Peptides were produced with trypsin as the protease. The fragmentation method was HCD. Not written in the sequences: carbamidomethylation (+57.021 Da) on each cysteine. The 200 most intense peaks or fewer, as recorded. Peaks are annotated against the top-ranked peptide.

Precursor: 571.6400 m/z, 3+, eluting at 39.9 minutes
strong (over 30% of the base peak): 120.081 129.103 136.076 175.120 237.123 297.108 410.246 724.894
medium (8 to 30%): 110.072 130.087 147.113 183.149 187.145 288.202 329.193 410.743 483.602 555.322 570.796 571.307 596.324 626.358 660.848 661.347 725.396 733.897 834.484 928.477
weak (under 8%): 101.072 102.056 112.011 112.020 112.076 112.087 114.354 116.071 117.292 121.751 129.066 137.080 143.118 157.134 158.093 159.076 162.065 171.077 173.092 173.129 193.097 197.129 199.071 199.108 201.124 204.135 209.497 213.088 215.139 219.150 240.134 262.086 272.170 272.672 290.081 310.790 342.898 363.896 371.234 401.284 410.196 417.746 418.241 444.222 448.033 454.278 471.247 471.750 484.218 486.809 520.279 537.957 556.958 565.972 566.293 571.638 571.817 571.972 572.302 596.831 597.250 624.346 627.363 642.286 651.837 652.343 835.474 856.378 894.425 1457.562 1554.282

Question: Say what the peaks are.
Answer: 175.120 y1+ +R; 288.202 y2+ +I; 401.284 y3+ +L; 410.246 y6++ +FRD; 596.324 y9++ +KED; 660.848 y10++ +E; 724.894 y11++ +K; 483.602 y11+++; 537.957 y12+++ +Y; 894.425 b7+; 158.093 y1-NH3+; 651.837 y10-H2O++; 652.343 y10-NH3++; 237.123 a2+; 565.972 p-NH3+++; 571.638 p+++; 102.056 immonium E; 112.087 immonium R-NH3; 120.081 immonium F; 136.076 immonium Y; 137.080 immonium Y isotope; 410.743 y6++ isotope; 571.972 p+++ isotope; 572.302 p+++ 2nd isotope; 596.831 y9++ isotope; 661.347 y10++ isotope; 725.396 y11++ isotope

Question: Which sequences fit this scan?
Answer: TYKEKEDFRDLIR (confidence 0.99)